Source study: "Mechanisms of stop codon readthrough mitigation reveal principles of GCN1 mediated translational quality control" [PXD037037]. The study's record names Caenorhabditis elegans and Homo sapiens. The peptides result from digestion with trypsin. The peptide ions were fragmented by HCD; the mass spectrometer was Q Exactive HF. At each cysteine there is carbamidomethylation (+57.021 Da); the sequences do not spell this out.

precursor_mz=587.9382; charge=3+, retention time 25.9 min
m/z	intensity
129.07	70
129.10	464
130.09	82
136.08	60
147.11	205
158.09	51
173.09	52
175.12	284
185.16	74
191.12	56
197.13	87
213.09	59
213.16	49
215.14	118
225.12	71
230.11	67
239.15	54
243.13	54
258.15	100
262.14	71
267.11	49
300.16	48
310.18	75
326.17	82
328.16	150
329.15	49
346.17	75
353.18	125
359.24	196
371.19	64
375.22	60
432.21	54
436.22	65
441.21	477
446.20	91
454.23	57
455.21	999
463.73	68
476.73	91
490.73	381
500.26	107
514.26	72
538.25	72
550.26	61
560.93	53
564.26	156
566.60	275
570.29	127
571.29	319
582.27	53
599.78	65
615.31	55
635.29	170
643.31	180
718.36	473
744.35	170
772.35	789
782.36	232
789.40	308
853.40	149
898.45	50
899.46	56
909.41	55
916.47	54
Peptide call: VREEEEHAFANM(+15.99)QR
Confidence in the match: almost certain, 99%
Molecular formula: C72H112N24O26S; Share of listed intensity explained: 58%; Bonds covered: 8 of 13; Protein match: Myosin-11 (nmy-1, Q20641); Location: 1294-1307; Organism: Caenorhabditis elegans
Peak annotations:
m/z 158.09: y1-NH3+
m/z 175.12: y1+
m/z 239.15: b2-NH3+
m/z 432.21: y3-H2O+
m/z 446.20: b7-H2O++
m/z 455.21: b7++
m/z 490.73: b8++
m/z 500.26: y4-CH4SO+
m/z 514.26: b4+
m/z 564.26: y4+
m/z 566.60: p-CH4SO+++
m/z 571.29: y5-CH4SO+
m/z 599.78: b10++
m/z 615.31: a5+
m/z 635.29: y5+
m/z 643.31: b5+
m/z 718.36: y6-CH4SO+
m/z 744.35: a6+
m/z 772.35: b6+
m/z 782.36: y6+
m/z 789.40: y7-CH4SO+
m/z 853.40: y7+
m/z 909.41: b7+